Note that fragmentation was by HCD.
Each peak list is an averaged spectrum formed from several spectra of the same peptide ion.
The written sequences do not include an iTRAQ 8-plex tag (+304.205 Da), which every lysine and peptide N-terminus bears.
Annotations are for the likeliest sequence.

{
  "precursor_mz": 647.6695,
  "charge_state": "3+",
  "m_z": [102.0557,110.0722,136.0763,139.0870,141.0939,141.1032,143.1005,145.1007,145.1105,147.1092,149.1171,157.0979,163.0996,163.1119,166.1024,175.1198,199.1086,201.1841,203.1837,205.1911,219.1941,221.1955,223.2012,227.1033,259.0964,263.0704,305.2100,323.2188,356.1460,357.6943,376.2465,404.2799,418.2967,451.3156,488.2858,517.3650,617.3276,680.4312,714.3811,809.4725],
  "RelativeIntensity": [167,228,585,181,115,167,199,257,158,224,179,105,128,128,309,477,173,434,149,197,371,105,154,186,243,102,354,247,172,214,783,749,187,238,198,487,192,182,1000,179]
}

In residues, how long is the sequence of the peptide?
Its length is 14 residues.

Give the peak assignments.
y6: 714.38
b1: 404.28
immonium Y: 136.08
b2: 517.37
y1: 175.12
cleaved tag: 305.21
y6++: 357.69
y4: 488.29
y5: 617.33
b3: 680.43
b4: 809.47
internal PEE: 356.15
immonium E: 102.06

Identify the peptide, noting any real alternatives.
1. VLYEM(ox)DGVPEELAR (0.99)

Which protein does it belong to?
Large ribosomal subunit protein uL16 (rplP, P0ADY7), residues 101 to 114.